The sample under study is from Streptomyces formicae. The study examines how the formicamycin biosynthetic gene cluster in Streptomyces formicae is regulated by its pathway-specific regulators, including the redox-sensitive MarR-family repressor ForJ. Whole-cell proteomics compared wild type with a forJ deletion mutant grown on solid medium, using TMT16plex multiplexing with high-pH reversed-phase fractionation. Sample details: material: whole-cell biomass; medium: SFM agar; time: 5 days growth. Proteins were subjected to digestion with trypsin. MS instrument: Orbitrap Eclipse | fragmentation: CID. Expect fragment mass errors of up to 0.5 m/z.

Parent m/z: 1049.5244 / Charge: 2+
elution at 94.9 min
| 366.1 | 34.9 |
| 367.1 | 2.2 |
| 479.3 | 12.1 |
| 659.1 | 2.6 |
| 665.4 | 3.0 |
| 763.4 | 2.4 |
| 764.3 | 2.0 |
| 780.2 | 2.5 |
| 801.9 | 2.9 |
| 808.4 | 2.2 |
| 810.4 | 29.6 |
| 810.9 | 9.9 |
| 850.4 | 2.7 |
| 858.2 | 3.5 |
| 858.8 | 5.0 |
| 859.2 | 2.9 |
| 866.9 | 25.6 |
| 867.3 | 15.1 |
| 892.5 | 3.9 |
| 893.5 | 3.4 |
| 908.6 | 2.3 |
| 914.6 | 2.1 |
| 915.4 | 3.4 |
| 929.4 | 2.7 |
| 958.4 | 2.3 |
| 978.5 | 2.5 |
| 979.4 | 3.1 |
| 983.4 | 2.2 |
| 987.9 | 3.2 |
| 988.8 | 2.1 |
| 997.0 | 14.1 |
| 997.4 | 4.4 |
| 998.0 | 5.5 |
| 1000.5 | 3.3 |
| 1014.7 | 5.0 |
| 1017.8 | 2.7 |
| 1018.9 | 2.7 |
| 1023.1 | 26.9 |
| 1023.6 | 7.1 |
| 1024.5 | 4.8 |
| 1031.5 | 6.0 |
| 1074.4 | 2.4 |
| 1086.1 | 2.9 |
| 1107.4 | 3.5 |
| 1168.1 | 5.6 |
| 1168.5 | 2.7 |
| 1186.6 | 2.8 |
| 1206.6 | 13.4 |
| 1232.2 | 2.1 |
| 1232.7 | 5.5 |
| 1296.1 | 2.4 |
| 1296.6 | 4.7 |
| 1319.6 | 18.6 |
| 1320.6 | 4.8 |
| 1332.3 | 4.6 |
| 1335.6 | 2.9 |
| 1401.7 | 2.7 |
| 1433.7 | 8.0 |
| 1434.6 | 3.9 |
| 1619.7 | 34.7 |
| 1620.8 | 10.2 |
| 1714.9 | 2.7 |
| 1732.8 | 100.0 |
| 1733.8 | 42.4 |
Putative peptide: (+304.21)-DGSQASEQVLNWLPYS
Estimated confidence: 99%
Lower-ranked matches: none in contention
Modifications: a TMTpro tag on the N-terminus
Elemental formula: C87[13C]7H141N21[15N]2O31
Intensity explained: 55%
Bonds covered: 9 of 15
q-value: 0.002
Observed mass: 2097.034 Da
Assignments:
1732.8	b13
1733.8	b13 M+1
366.1	y3
1619.7	b12
1319.6	b10
1206.6	b9
479.3	y4
1620.8	b12 M+1
1433.7	b11
1320.6	b10 M+1
892.5	y7
1434.6	b11 M+1
1107.4	b8
979.4	b7
665.4	y5
1335.6	y11
850.4	b6
1714.9	b13-H2O
763.4	b5
367.1	y3 M+1